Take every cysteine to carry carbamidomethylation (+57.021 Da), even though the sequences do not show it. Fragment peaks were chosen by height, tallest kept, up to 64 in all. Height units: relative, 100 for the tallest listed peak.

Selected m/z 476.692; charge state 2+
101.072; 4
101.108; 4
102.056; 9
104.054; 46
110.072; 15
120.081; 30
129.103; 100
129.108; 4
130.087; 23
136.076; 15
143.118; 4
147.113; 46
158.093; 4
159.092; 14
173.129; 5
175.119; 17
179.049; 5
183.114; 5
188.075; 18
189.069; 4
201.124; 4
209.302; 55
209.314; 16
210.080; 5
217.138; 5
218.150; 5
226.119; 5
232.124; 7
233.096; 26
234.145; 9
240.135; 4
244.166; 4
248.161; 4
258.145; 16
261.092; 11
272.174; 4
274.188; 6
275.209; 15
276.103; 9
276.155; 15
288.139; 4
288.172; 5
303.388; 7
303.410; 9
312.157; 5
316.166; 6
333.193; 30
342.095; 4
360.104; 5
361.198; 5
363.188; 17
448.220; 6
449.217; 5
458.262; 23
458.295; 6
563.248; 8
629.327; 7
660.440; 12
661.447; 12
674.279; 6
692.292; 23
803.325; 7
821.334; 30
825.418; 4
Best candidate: MEEDDWK
ID confidence: secure
Modified residues: none
Elemental formula: C40H57N9O16S
Calculated monoisotopic mass: 951.3644 Da
Backbone bonds with an ion: 6 of 6
Observed mass: 951.369 Da
Termini: one end was not made by the enzyme
Stretches of unproven order: none
Interpreted peaks: [(129.103, "y1-H2O"), (104.054, "immonium M"), (147.113, "y1"), (333.193, "y2"), (821.334, "y6"), (233.096, "a2"), (130.087, "y1-NH3"), (692.292, "y5"), (159.092, "immonium W"), (261.092, "b2"), (102.056, "immonium E"), (563.248, "y4"), (803.325, "y6-H2O"), (448.220, "y3"), (674.279, "y5-H2O"), (316.166, "y2-NH3"), (360.104, "int EDD"), (101.108, "immonium K"), (342.095, "int EDD-H2O")]

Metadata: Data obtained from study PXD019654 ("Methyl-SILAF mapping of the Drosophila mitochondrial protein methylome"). The analysed material came from Drosophila melanogaster. Peptides were produced with trypsin as the protease. The peptide ions were fragmented by HCD.